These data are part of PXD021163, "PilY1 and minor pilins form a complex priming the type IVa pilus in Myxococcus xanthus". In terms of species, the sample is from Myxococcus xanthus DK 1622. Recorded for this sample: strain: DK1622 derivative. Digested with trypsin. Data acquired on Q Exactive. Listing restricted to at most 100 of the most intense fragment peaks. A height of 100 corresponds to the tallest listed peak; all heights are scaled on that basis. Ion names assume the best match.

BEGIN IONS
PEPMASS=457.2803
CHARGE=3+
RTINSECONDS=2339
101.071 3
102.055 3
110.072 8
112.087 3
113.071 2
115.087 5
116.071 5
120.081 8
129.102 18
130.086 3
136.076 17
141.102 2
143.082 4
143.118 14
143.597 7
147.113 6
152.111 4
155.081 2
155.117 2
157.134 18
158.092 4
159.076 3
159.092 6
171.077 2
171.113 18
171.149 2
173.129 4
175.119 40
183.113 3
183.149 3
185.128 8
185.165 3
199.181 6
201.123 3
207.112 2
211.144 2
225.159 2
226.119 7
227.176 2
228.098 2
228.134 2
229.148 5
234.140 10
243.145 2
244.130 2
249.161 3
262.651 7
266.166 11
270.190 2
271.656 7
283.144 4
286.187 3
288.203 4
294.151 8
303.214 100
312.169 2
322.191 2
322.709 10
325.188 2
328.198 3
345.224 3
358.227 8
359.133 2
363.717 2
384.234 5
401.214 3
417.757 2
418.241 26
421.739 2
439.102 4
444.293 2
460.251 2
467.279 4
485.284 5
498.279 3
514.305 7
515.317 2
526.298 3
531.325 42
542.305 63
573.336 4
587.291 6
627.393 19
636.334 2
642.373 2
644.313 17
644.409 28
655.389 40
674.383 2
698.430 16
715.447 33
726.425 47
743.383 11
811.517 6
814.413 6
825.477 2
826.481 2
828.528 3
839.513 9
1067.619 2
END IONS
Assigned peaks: 112.09 = immonium R-NH3 | 143.12 = internal GL-CO | 143.60 = y2-NH3^2 | 152.11 = y2^2 | 157.13 = internal LA-CO | 158.09 = y1-NH3 | 159.08 = internal TG | 171.11 = internal GL | 175.12 = y1 | 185.13 = internal LA | 199.18 = internal II-CO | 227.18 = internal II | 228.13 = internal LN | 234.14 = b4-H2O^2 | 243.15 = b4^2 | 244.13 = internal DK | 262.65 = b5-H2O^2 | 266.17 = y4^2 | 270.19 = b2 | 271.66 = b5^2 | 286.19 = y2-NH3 | 303.21 = y2 | 322.71 = y5^2 | 328.20 = b6^2 | 358.23 = y6^2 | 363.72 = b7^2 | 384.23 = b3 | 401.21 = y3-NH3 | 418.24 = y3 | 485.28 = b4 | 531.33 = y4 | 542.31 = b5 | 627.39 = a6 | 644.41 = y5 | 655.39 = b6 | 698.43 = a7 | 715.45 = y6 | 726.43 = b7 | 811.52 = a8 | 828.53 = y7 | 839.51 = b8 | 1067.62 = b10
Proposed sequence: RLNTGLAIIDKR
Reliability: 99%
Monoisotopic mass: 1368.8201 Da
Error: -0.8 ppm
Explained intensity: 72%
Cleavages seen: 10 of 11
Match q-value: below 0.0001
Order not shown by the fragments: R1-L2